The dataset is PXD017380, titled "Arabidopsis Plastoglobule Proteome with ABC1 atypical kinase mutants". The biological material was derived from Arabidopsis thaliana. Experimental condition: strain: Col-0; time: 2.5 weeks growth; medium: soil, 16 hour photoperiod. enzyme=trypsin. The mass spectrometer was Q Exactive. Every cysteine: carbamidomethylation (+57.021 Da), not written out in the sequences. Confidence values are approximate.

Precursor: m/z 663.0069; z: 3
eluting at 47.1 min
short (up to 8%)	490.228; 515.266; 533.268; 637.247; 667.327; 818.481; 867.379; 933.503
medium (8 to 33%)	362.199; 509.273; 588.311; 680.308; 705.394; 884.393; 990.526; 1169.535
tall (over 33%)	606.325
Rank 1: NAFSLM[Oxidation]FGLGDLVPFTNK
Confidence: 0.99
Modified residues: oxidation on M6 | Chemical formula: C92H139N21O26S | Calculated mass: 1985.9921 Da | Precursor mass error: +3.4 ppm | Share of listed intensity explained: 95% | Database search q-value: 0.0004 | Observed mass: 1985.999 Da | Stretches of unproven order: N1-L5, F7-G8, T16-K18
Matched peaks: y3+ = 362.199, y4+ = 509.273, y5+ = 606.325, y6+ = 705.394, y7+ = 818.481, y8+ = 933.503, y9+ = 990.526, b5+ = 533.268, b6+ = 680.308, b8+ = 884.393, b11+ = 1169.535, y5-H2O+ = 588.311, b5-H2O+ = 515.266, b8-NH3+ = 867.379